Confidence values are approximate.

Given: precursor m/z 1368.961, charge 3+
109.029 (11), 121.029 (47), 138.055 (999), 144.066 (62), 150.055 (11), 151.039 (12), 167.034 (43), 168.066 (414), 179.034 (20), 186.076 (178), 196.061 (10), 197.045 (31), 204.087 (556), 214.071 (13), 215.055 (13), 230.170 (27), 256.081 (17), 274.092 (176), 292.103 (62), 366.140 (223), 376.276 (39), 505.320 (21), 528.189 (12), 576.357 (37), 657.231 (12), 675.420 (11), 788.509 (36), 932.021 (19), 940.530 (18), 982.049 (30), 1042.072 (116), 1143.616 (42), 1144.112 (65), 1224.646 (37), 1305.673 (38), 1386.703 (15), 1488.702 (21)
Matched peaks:
376.276 → y1 +K(+229.16)
505.320 → y2 +E
576.357 → y3 +A
675.420 → y4 +V
788.509 → y5 +L
138.055 → HexNAc fragment
144.066 → HexNAc fragment
168.066 → HexNAc-2H2O
186.076 → HexNAc-H2O
204.087 → HexNAc
366.140 → HexHexNAc
528.189 → Hex2HexNAc
940.530 → Y0^2
1042.072 → Y1^2
1143.616 → Y2^2
1224.646 → Y3^2
1305.673 → Y4^2
230.170 → cleaved tag
1144.112 → Y2^2+i
First choice: (+229.16)-GNQSLFTDLVAEK(+229.16) plus an N-glycan near 2223 Da; its composition is open, taking the precursor as the M+2 isotope peak
ID confidence: fairly confident

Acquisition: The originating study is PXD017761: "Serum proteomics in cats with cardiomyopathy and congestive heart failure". Sample species: Felis catus. The sample was digested using trypsin. Tandem mass spectra were obtained on Q Exactive.